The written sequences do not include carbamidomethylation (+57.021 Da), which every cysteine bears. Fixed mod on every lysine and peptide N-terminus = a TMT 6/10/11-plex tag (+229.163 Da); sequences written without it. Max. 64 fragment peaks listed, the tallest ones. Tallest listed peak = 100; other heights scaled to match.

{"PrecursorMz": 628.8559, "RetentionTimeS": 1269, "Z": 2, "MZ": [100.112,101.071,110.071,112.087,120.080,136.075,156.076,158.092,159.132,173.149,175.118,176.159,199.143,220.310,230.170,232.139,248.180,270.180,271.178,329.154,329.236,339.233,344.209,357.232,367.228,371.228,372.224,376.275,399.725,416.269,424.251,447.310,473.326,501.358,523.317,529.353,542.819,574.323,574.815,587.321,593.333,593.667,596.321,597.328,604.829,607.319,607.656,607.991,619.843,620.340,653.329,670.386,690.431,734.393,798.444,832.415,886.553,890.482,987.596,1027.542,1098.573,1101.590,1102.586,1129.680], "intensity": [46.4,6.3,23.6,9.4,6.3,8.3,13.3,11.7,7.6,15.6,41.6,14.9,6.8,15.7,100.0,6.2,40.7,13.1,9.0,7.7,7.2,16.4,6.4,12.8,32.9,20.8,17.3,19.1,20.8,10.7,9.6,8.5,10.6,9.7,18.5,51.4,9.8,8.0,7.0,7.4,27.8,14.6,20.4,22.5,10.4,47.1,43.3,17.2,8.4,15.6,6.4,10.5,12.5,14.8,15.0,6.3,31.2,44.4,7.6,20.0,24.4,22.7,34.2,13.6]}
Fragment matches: 230.170 -> intact tag; 890.482 -> y8; 175.118 -> y1; 367.228 -> b1; 110.071 -> H immonium; 399.725 -> b5^2; 523.317 -> b3; 339.233 -> a1; 620.340 -> precursor-NH3^2; 798.444 -> b5; 734.393 -> y6; 158.092 -> y1-NH3; 670.386 -> b4; 424.251 -> b2; 112.087 -> R-NH3 immonium; 329.154 -> y3-NH3; 587.321 -> y5; 120.080 -> F immonium; 101.071 -> Q immonium; 232.139 -> y2
Best hit: HGVFQLNGR (secure)
Mods: only the fixed ones | Chemical formula: C53[13C]4H90N17[15N]O14 | Theoretical neutral mass: 1255.6988 Da | Precursor error: -1.3 ppm | Share of listed intensity explained: 35% | Bond coverage: 7 of 8 | Protein match: Small ribosomal subunit protein uS4 (rpsD, A0A6P1ZCP6) | Protein's organism: Oceanidesulfovibrio marinus | Measured neutral mass: 1255.697 Da | Residues the ladder does not order: L6-N7

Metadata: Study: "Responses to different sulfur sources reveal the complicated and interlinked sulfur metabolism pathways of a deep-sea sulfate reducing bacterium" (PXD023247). organism=Oceanidesulfovibrio marinus. Conditions of this sample: run type: fraction series; strain: CS1; material: cells. Peptides were generated by digestion with trypsin. Mass spectrometer Q Exactive Plus, fragmentation HCD.